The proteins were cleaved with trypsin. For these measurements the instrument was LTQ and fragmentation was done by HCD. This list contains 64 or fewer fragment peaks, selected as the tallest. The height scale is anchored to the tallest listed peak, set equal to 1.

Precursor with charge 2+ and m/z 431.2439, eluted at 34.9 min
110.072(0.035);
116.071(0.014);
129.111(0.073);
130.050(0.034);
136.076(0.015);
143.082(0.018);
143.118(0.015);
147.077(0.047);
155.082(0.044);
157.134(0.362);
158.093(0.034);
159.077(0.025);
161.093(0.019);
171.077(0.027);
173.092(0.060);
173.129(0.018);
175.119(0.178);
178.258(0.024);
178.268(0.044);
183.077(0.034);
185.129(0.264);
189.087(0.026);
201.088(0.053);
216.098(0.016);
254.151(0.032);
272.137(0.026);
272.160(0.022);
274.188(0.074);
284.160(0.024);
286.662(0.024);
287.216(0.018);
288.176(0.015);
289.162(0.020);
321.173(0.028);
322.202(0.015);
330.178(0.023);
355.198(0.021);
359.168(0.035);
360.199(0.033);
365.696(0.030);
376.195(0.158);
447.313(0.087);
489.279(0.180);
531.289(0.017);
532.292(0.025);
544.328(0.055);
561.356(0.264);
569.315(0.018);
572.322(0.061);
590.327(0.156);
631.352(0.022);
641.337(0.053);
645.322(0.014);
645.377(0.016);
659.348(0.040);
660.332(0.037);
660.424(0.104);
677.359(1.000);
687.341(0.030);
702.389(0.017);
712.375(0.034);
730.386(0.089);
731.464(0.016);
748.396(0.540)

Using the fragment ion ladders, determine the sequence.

The precursor m/z of 431.2439 at charge 2+ translates to a neutral mass of 860.473 Da.

Beginning at water plus a proton (19.018), read the y ions from the C-terminus:
y1 175.119: +156.101 = R
y2 289.162: +114.043 = N
y3 376.195: +87.033 = S
y4 489.279: +113.084 = L/I
y5 590.327: +101.048 = T
y6 677.359: +87.032 = S
y7 748.396: +71.037 = A
Going from the last y ion to the whole peptide (MH+): 113.08 = L/I

Series: b; read from: N-terminus; start: a proton (1.007):
b2 185.129: +184.122 = a gap that may be A + L/I (this step gives no order)
b3 272.160: +87.031 = S

The match is IASTLSNR (calculated mass 860.472 Da). The steps do not tell L from I, so the letters chosen there are not shown by the ladders.

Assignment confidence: high, 99%
Identified fragments: 157.13 a2; 158.09 y1-NH3; 159.08 internal AS; 161.09 internal ST-CO; 171.08 internal ST-H2O; 175.12 y1; 185.13 b2; 189.09 internal ST; 254.15 b3-H2O; 272.14 y2-NH3; 272.16 b3; 286.66 y5-H2O++; 289.16 y2; 330.18 y6-H2O++; 355.20 b4-H2O; 359.17 y3-NH3; 365.70 y7-H2O++; 376.20 y3; 489.28 y4; 572.32 y5-H2O; 590.33 y5; 659.35 y6-H2O; 660.33 y6-NH3; 677.36 y6; 730.39 y7-H2O; 748.40 y7